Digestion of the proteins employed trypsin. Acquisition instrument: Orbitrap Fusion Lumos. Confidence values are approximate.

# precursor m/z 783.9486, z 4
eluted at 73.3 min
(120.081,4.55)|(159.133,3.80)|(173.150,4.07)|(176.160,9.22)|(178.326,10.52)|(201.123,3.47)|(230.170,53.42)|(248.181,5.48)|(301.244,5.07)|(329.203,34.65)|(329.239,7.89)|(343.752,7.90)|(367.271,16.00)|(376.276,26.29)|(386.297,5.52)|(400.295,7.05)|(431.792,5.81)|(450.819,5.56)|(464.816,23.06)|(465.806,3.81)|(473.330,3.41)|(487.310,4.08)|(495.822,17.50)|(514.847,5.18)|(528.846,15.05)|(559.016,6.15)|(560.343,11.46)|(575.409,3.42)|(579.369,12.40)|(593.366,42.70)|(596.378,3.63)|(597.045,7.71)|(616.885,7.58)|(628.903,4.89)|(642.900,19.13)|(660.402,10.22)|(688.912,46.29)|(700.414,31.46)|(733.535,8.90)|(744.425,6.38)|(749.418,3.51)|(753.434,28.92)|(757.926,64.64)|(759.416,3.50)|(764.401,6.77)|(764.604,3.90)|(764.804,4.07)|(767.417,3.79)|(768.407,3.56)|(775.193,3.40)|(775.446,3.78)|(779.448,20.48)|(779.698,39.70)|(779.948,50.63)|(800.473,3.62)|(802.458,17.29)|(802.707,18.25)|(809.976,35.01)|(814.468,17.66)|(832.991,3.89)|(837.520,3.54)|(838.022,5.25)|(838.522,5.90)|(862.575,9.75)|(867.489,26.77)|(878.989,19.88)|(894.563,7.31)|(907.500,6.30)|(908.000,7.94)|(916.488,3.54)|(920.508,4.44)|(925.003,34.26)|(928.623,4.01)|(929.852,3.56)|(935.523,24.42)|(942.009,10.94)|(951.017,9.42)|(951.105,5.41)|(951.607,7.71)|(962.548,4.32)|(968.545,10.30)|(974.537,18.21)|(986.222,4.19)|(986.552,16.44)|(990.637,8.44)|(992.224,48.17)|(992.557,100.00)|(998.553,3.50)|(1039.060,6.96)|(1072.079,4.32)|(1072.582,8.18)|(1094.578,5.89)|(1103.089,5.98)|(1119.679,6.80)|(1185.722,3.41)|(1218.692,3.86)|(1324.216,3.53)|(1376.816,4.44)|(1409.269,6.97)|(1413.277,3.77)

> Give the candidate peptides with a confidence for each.
(+229.16)-VK(+229.16)LEQQ(+0.98)VDDLEGSLEQEK(+229.16)K(+229.16)
Match confidence: 0.98

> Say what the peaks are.
201.123 -> int SL, 230.170 -> intact tag, 301.244 -> a1, 329.239 -> b1, 343.752 -> b2²⁺, 367.271 -> y2²⁺, 376.276 -> y1, 400.295 -> b3²⁺, 431.792 -> y3²⁺, 464.816 -> b4²⁺, 487.310 -> y4-NH3²⁺, 495.822 -> y4²⁺, 528.846 -> b5²⁺, 560.343 -> y5²⁺, 593.366 -> b6²⁺, 616.885 -> y6²⁺, 642.900 -> b7²⁺, 660.402 -> y7²⁺, 688.912 -> y8²⁺, 700.414 -> b8²⁺, 733.535 -> y2, 744.425 -> y9-H2O²⁺, 749.418 -> b9-NH3²⁺, 753.434 -> y9²⁺, 757.926 -> b9²⁺, 779.448 -> precursor-H2O⁴⁺, 779.698 -> precursor-NH3⁴⁺, 779.948 -> precursor-NH3⁴⁺ iso1, 809.976 -> y10²⁺, 814.468 -> b10²⁺, 862.575 -> y3, 867.489 -> y11²⁺, 878.989 -> b11²⁺, 907.500 -> b12²⁺, 908.000 -> b12²⁺ iso1, 916.488 -> y12-NH3²⁺, 925.003 -> y12²⁺, 928.623 -> b4, 935.523 -> y18³⁺, 942.009 -> b13-H2O²⁺, 951.017 -> b13²⁺, 974.537 -> y13²⁺, 990.637 -> y4, 998.553 -> b14-H2O²⁺, 1039.060 -> y14²⁺, 1072.079 -> b15²⁺, 1072.582 -> b15²⁺ iso1, 1094.578 -> y15-NH3²⁺, 1103.089 -> y15²⁺, 1119.679 -> y5, 1185.722 -> b6, 1376.816 -> y8

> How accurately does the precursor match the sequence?
The calculated value is m/z 783.9507, and the resulting error is -2.7 ppm.

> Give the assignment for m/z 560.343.
You are looking at y5²⁺ at m/z 560.343, which corresponds to the last 5 residues (EQEKK), charge 2+.